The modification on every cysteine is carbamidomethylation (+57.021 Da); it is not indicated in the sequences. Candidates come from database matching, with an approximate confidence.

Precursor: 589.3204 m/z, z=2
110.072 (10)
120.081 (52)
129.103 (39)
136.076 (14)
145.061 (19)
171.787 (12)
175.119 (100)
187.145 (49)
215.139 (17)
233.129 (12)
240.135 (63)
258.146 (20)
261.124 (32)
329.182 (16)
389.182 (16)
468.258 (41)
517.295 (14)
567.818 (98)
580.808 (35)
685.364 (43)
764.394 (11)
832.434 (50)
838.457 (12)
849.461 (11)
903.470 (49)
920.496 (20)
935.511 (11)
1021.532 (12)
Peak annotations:
mz,ion
120.08,F immonium
145.06,b(1)
175.12,y(1)
240.14,b(2)-H2O
258.15,b(2)
329.18,b(3)
517.30,y(8)²⁺
580.81,precursor-NH3²⁺
685.36,y(5)-NH3
832.43,y(6)-NH3
849.46,y(6)
903.47,y(7)-NH3
920.50,y(7)
Assignment: (carb)-TLAFEELRR
Match confidence: 0.90
Elemental formula: C51H84N16O16
Theoretical neutral mass: 1176.6251 Da
Precursor mass error: +1.0 ppm
Explained intensity: 56%
From protein: Eukaryotic translation initiation factor 4 gamma 1 (Eif4g1, Q6NZJ6)
Protein positions: 1437-1445
Species: Mus musculus
Measured neutral mass: 1176.626 Da
Residues the ladder does not order: F4-R8

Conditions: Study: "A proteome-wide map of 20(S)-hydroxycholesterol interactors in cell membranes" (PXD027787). This one is from Mus musculus. A biotinylated, photoreactive chemoproteomics probe mimicking the osteogenic oxysterol 20(S)-hydroxycholesterol was used to map its protein interactors in membranes of living mouse fibroblasts. Probe pulldowns with competition by 20(S)-hydroxycholesterol and related sterols were quantified by TMT multiplexing or label-free analysis. Biotinylated probe pulldowns from NIH3T3 cell lysates; on-bead reduction, alkylation and trypsin digestion; C18 stage-tip desalting; TMT6/TMT10 labelling or label-free; Orbitrap Eclipse with real-time search and Q Exactive HF. Experimental condition: strain: NIH3T3; material: cell lysate; extract: biotinylated 20(S)-hydroxycholesterol probe pulldown. Digest: trypsin. Method used for fragmentation: HCD.